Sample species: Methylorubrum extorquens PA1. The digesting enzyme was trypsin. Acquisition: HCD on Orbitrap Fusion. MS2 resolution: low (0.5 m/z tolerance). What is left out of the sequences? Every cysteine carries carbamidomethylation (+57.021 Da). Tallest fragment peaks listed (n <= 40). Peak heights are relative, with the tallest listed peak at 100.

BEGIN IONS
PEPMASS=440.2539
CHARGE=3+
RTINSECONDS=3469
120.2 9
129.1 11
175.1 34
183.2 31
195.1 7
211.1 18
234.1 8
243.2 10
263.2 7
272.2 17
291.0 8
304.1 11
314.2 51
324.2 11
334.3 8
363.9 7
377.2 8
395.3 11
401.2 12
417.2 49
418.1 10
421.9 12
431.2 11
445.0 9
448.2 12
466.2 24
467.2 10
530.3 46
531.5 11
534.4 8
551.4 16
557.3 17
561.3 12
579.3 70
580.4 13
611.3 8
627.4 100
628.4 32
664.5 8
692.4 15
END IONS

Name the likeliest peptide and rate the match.
GHAEALLPLIER 0.99

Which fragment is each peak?
y1 = 175.1; b2 = 195.1; b5++ = 234.1; y2 = 304.1; y5++ = 314.2; b4-H2O = 377.2; b8++ or b4 = 395.3; y3 = 417.2; y3 13C = 418.1; b5-H2O = 448.2; b5 = 466.2; b5 13C = 467.2; y4 = 530.3; y4 13C = 531.5; b6-H2O = 561.3; b6 = 579.3; b6 13C = 580.4; y5 = 627.4; y5 13C = 628.4; b7 = 692.4

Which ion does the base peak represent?
That peak, m/z 627.4, is y5: the last 5 residues (PLIER), charge 1+.

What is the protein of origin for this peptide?
Peptidase M22, glycoprotease (tsaB, A0A1S1P4W6), residues 36 to 47.

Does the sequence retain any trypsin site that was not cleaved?
No, none.

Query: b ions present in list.
b2, b5, b6 and b7.